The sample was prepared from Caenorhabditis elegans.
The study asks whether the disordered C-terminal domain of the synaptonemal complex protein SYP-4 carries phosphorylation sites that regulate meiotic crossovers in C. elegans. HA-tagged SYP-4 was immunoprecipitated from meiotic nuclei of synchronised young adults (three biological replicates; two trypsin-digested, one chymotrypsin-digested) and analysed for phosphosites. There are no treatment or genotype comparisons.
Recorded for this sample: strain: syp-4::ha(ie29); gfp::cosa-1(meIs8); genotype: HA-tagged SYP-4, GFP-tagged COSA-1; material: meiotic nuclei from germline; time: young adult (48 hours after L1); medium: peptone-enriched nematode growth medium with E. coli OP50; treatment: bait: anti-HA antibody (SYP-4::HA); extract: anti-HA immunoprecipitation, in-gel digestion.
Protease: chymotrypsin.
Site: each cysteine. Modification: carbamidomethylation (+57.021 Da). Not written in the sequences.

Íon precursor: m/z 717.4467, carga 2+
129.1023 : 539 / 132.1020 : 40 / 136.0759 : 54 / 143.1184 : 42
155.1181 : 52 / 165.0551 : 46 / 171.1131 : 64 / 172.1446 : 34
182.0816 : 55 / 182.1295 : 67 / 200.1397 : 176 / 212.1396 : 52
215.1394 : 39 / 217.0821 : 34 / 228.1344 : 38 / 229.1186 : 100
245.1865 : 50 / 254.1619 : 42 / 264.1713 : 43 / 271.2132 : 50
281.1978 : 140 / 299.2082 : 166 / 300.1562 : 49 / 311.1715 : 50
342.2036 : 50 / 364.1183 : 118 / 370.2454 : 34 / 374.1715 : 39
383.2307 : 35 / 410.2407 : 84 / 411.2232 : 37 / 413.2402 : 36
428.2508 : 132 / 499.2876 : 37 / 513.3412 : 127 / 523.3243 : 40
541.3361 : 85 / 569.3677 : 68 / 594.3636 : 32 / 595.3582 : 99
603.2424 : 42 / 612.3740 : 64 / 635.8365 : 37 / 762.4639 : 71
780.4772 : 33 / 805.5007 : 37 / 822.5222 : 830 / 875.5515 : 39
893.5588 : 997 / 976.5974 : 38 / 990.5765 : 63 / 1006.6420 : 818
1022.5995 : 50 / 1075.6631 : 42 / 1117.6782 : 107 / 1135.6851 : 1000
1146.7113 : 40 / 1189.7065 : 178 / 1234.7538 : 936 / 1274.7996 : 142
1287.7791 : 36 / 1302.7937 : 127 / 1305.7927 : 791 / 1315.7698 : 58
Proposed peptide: KAVEIAPRPVAGLL, 99%
Elemental formula: C66H116N18O17; Monoisotopic mass: 1432.8766 Da; Share of listed intensity explained: 82%; Backbone bonds with an ion: 9 of 13; From protein: Large ribosomal subunit protein eL13 (rpl-13, P91128); Location: 42-55; Taxon: Caenorhabditis elegans; Observed mass: 1432.879 Da; Termini: one end was not made by the enzyme; Residues the ladder does not order: P7-R8, P9-G12
Assigned peaks: {"1135.6851": "y11+", "893.5588": "y9+", "1234.7538": "y12+", "822.5222": "y8+", "1006.6420": "y10+", "1305.7927": "y13+", "1189.7065": "b12+", "200.1397": "b2+", "299.2082": "b3+", "1274.7996": "a13+", "281.1978": "b3-H2O+", "428.2508": "b4+", "513.3412": "a5+", "1302.7937": "b13+", "1117.6782": "y11-H2O+", "229.1186": "VE internal", "595.3582": "b12++", "541.3361": "b5+", "410.2407": "b4-H2O+", "569.3677": "y6+", "182.1295": "b2-H2O+", "612.3740": "b6+", "171.1131": "AV internal", "342.2036": "VEI internal", "245.1865": "y2+", "271.2132": "a3+", "300.1562": "AVE internal", "143.1184": "AV-CO internal", "254.1619": "PR internal", "523.3243": "b5-H2O+", "132.1020": "y1+", "228.1344": "VAG internal", "805.5007": "y8-NH3+", "411.2232": "b4-NH3+", "413.2402": "AVEI internal", "1287.7791": "y13-H2O+", "172.1446": "a2+", "594.3636": "b6-H2O+"}